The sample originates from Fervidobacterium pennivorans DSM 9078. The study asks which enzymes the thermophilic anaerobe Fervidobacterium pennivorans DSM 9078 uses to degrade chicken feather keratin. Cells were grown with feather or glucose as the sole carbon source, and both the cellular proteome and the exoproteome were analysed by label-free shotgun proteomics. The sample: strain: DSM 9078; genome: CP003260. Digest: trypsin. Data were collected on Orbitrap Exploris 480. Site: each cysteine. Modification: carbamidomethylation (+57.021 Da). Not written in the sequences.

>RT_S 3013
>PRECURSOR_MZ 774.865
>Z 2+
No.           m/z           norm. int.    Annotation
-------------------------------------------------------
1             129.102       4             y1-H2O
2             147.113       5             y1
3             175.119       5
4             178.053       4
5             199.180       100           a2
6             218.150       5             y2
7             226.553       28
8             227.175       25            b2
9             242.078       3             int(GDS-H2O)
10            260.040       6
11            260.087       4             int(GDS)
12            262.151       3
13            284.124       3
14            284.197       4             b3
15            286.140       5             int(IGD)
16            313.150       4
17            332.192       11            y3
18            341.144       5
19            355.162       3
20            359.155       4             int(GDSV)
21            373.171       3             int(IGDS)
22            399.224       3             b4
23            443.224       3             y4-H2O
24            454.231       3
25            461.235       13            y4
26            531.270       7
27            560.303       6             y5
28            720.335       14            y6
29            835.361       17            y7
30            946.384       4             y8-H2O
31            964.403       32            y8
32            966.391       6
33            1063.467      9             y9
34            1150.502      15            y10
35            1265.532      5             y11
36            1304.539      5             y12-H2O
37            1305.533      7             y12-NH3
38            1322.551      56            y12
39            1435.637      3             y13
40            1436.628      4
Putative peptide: IIGDSVEDCVENAK [99%]
Chemical formula: C63H105N17O26S
Calculated mass: 1547.7137 Da
Intensity explained: 82%
Cleavages seen: 13 of 13
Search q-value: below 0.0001
From protein: Uncharacterized protein (Ferpe_0593, H9UB30)
Residues the ladder does not order: none